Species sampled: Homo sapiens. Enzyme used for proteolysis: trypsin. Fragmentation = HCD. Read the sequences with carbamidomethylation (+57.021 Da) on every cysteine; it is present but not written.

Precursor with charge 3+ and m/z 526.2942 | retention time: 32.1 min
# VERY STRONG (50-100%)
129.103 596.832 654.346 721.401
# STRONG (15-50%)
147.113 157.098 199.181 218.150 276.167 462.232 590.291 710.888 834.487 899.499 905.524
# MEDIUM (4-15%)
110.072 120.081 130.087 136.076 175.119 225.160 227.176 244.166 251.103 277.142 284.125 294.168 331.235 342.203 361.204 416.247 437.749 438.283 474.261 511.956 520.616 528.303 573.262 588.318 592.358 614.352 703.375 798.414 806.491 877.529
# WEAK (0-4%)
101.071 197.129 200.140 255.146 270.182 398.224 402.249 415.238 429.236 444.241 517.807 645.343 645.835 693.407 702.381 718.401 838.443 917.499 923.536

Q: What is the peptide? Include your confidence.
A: [+43.0058]-LLDHRPVIQGETR
Probability: 0.99

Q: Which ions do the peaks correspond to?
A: imm. Q at 101.071 | imm. H at 110.072 | a1+ at 129.103 | b1+ at 157.098 | y1+ at 175.119 | int PV at 197.129 | b2+ at 270.182 | y2+ at 276.167 | int HR at 294.168 | y10+++ at 398.224 | b7-NH3++ at 429.236 | b7++ at 437.749 | y4+ at 462.232 | y12+++ at 474.261 | precursor-NH3+++ at 520.616 | y9++ at 528.303 | y5-NH3+ at 573.262 | y10-NH3++ at 588.318 | y5+ at 590.291 | y10++ at 596.832 | y11-H2O++ at 645.343 | y11-NH3++ at 645.835 | y11++ at 654.346 | y12-NH3++ at 702.381 | y6+ at 703.375 | y12++ at 710.888 | y8+ at 899.499